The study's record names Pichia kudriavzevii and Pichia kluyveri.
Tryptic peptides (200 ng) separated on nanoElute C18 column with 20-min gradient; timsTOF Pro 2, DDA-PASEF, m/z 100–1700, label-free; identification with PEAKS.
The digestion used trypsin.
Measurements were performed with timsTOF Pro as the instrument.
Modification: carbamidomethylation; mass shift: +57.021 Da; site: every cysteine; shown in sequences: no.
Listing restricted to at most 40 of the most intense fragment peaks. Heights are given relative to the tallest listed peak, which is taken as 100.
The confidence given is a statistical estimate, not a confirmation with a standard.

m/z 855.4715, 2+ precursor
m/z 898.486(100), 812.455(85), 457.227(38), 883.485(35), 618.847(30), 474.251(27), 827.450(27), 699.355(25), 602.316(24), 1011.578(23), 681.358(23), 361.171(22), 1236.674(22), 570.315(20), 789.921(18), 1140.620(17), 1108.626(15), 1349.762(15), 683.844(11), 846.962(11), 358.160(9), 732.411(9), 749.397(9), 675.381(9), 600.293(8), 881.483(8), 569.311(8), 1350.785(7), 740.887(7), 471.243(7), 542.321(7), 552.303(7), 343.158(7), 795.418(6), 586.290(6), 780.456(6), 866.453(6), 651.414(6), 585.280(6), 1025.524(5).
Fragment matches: 361.171 is y3 +NDL; 474.251 is y4 +I; 602.316 is y5 +Q; 812.455 is y7 +PL; 883.485 is y8 +A; 1011.578 is y9 +K; 1140.620 is y10 +E; 749.397 is y13++ +EDL; 457.227 is b4; 570.315 is b5 +L; 699.355 is b6 +E; 827.450 is b7 +K; 898.486 is b8 +A; 1108.626 is b10 +PL; 1236.674 is b11 +Q; 618.847 is b11++; 1349.762 is b12 +I; 675.381 is b12++; 732.411 is b13++ +N; 789.921 is b14++ +D; 343.158 is y3-H2O; 585.280 is y5-NH3; 795.418 is y7-NH3; 866.453 is y8-NH3; 740.887 is y13-NH3++; 552.303 is b5-H2O; 681.358 is b6-H2O; 542.321 is a5; 846.962 is precursor-NH3++; 358.160 is int IED; 471.243 is int IEDL
Assignment: VIEDLEKAPLQINDL [99%]
Modified residues: none
Molecular formula: C76H128N18O26
Intensity explained: 91%
Backbone bonds with an ion: 11 of 14
From protein: Indolepyruvate decarboxylase 6 (DAPK24_022430, A0AAV5R3A1)
Residues: 138-152
Termini: one end was not made by the enzyme
Order taken from the database: V1-I2, E3-D4, P9-L10